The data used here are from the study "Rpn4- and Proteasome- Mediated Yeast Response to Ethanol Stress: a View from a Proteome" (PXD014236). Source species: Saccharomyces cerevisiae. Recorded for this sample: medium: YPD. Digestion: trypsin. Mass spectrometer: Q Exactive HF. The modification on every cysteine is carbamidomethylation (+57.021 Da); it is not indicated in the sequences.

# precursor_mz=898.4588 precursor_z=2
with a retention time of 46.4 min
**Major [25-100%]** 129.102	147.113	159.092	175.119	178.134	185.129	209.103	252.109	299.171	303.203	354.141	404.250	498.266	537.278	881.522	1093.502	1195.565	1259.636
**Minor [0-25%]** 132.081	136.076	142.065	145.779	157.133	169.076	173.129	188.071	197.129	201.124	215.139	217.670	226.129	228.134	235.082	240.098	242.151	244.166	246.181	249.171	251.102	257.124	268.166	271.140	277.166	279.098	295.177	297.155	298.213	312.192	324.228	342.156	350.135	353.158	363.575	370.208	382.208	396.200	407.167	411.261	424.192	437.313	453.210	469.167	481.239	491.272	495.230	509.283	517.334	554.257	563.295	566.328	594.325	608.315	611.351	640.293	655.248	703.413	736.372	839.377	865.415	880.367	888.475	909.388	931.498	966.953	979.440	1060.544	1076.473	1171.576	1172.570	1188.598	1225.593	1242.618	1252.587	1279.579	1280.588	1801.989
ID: IATNHAQEGGNWLTGVK (99%)
Modified residues: none
Elemental formula: C78H122N24O25
Monoisotopic mass: 1794.9013 Da
Precursor error: +1.0 ppm
Matched intensity: 54%
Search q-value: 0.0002
Source protein: Protein transport protein SEC31 (SEC31, P38968)
Protein positions: 1246-1262
Organism: Saccharomyces cerevisiae
Specificity: one end was not made by the enzyme
Stretches of unproven order: I1-A2, T3-H5, G9-N11
Fragment assignments: 129.102 (y1-H2O); 147.113 (y1); 157.133 (a2); 159.092 (imm W); 185.129 (b2); 197.129 (LT-H2O internal); 209.103 (HA internal); 215.139 (LT internal); 246.181 (y2); 252.109 (NH internal); 268.166 (b3-H2O); 303.203 (y3); 353.158 (TNH internal); 382.208 (b4-H2O); 404.250 (y4); 424.192 (ATNH internal); 453.210 (b9-NH3++); 509.283 (a5); 517.334 (y5); 537.278 (b5); 608.315 (b6); 640.293 (b12++); 703.413 (y6); 736.372 (b7); 865.415 (b8); 931.498 (y9); 1060.544 (y10); 1076.473 (b11-NH3); 1093.502 (b11); 1171.576 (y11-NH3); 1188.598 (y11); 1242.618 (y12-NH3); 1259.636 (y12); 1279.579 (b12)